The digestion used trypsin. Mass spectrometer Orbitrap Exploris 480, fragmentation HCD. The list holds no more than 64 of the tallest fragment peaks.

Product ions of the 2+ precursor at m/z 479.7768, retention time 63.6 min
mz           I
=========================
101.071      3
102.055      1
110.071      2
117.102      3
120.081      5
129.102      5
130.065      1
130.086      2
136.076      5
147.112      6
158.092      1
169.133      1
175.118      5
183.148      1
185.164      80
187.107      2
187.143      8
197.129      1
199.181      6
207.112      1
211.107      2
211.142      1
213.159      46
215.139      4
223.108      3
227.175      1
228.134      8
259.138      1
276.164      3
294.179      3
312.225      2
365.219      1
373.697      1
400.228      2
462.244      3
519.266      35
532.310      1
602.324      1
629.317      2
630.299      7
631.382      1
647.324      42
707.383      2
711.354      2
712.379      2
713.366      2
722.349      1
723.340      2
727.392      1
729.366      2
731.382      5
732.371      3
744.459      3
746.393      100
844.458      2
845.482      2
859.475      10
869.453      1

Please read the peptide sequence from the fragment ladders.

In neutral form, the 2+ precursor at m/z 479.7768 has a mass of 957.539 Da.

From the C-terminus, the y series, with water plus one proton (19.018) as its origin:
y1 175.118: +156.100 = R
y2 276.164: +101.046 = T
y3 462.244: +186.080 = W
y4 519.266: +57.022 = G
y5 647.324: +128.058 = Q
y6 746.393: +99.069 = V
y7 859.475: +113.082 = L/I
From the last y ion up to MH+: 99.07 = V

b series from the N-terminal end, starting value H+ (1.007):
b2 213.159: +212.152 = a gap that fits L/I + V (order open)
b3 312.225: +99.066 = V

The spectrum matches VIVQGWTR, whose calculated mass is 957.540 Da. Note that the steps do not separate L from I.

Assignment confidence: 99%
Annotated peaks:
- 175.118: y(1)
- 276.164: y(2)
- 462.244: y(3)
- 519.266: y(4)
- 647.324: y(5)
- 746.393: y(6)
- 373.697: y(6)^2
- 859.475: y(7)
- 213.159: b(2)
- 312.225: b(3)
- 158.092: y(1)-17
- 259.138: y(2)-17
- 629.317: y(5)-18
- 630.299: y(5)-17
- 729.366: y(6)-17
- 185.164: a(2)
- 228.134: int VQ
- 101.071: Q immonium